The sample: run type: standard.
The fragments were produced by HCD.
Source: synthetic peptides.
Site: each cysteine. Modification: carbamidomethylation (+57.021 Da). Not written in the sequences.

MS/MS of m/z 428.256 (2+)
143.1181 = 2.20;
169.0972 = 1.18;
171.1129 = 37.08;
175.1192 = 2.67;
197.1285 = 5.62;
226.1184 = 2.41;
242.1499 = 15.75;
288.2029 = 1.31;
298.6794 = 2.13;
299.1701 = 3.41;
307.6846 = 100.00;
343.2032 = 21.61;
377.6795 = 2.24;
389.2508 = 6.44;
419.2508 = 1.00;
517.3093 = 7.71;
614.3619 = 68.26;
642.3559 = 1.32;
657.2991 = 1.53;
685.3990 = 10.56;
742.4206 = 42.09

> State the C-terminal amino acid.
Arginine, symbol R.

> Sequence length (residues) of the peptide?
8 residues.

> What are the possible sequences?
LGAPQTLR, probability 99%

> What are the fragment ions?
m/z 307.6846: y5++
m/z 614.3619: y5
m/z 742.4206: y7
m/z 171.1129: b2
m/z 343.2032: y6++
m/z 242.1499: b3
m/z 685.3990: y6
m/z 517.3093: y4
m/z 389.2508: y3
m/z 299.1701: y5-NH3++
m/z 175.1192: y1
m/z 226.1184: int(PQ)
m/z 143.1181: a2
m/z 298.6794: y5-H2O++
m/z 288.2029: y2
m/z 169.0972: int(AP)
m/z 419.2508: p-H2O++

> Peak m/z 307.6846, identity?
The ion observed at m/z 307.6846 is y5++. It represents the last 5 residues (PQTLR), charge 2+.

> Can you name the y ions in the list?
y1, y2, y3, y4, y5, y6 and y7.

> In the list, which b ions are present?
b2 and b3.

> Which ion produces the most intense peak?
The identity of the m/z 307.6846 peak is y5++: the last 5 residues (PQTLR), charge 2+.